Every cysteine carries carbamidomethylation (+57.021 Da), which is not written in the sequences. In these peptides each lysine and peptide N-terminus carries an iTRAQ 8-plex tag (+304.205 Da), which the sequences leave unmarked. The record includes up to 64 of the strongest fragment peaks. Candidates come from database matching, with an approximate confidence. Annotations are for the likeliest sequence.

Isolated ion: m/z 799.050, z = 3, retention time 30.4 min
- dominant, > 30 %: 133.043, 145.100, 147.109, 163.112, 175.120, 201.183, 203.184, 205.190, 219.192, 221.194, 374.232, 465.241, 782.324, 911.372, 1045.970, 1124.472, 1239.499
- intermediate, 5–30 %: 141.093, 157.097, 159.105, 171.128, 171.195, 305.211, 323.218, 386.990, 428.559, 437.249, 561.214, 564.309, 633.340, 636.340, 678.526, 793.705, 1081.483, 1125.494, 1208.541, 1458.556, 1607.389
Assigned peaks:
175.120: y1
782.324: y6
911.372: y7
1124.472: y9
1239.499: y10
465.241: b1
564.309: b2
636.340: b5 2+
561.214: y4-NH3
437.249: a1
133.043: immonium C(cam)
305.211: whole tag
Putative IDs:
- CVCKDNVEGFNCER - 0.99
PTMs: only the fixed ones; Elemental formula: C84[13C]14H159N29[15N]2O32S3; Explained intensity: 40%; Bond coverage: 7 of 13; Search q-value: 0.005; Observed mass: 2394.128 Da; Residues the ladder does not order: C3-K4, N6-V7, G9-E13

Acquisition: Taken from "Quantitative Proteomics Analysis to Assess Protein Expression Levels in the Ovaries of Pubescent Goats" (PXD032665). The material is from Capra hircus. Enzyme: trypsin. What were the spectra measured on? Q Exactive HF.